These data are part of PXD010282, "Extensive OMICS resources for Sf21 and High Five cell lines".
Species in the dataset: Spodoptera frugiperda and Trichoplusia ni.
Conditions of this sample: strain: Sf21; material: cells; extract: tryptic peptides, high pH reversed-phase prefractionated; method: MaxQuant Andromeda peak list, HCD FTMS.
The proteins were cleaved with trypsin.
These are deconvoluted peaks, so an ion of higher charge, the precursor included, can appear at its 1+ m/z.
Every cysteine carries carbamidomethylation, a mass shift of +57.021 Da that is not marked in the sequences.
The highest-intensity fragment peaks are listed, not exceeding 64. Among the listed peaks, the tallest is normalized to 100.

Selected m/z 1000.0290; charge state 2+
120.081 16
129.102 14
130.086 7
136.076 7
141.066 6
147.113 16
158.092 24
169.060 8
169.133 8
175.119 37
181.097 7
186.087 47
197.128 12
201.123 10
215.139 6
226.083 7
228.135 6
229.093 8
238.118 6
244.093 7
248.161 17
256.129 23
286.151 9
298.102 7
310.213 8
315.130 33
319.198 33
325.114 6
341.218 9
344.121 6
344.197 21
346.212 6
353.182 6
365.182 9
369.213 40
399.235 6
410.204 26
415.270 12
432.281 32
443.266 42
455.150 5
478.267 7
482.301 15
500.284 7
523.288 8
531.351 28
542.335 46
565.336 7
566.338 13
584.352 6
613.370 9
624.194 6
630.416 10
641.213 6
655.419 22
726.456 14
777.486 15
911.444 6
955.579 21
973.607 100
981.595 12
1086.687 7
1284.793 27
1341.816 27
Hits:
  NAENNDGPTLPVFVVIATK: 0.99
Modified residues: none
Monoisotopic mass: 1998.0422 Da
Mass error: +0.6 ppm
Share of listed intensity explained: 72%
Observed mass: 1998.043 Da
Order not fixed by the main ion series: N1-A2, N4-D6, P8-T9, P11-V12
Fragment ions: y9 973.607 | b2 186.087 | internal PVFVV 542.335 | internal PVFV 443.266 | internal GPTL 369.213 | y3 319.198 | b3 315.130 | y4 432.281 | y5 531.351 | y12 1284.793 | y13 1341.816 | a2 158.092 | internal GPT 256.129 | internal PVFVVI 655.419 | internal PVF 344.197 | y2 248.161 | imm F 120.081 | y1 147.113 | y7 777.486 | y1-H2O 129.102 | internal PV 197.128 | y6 630.416 | internal NN 229.093 | internal LPV 310.213 | b2-NH3 169.060 | internal PV-CO 169.133 | b3-NH3 298.102 | internal EN 244.093 | y10 1086.687 | internal EN-H2O 226.083 | y1-NH3 130.086 | internal GPT-H2O 238.118 | internal VFV 346.212 | internal NND 344.121 | b6-NH3 641.213 | internal TL 215.139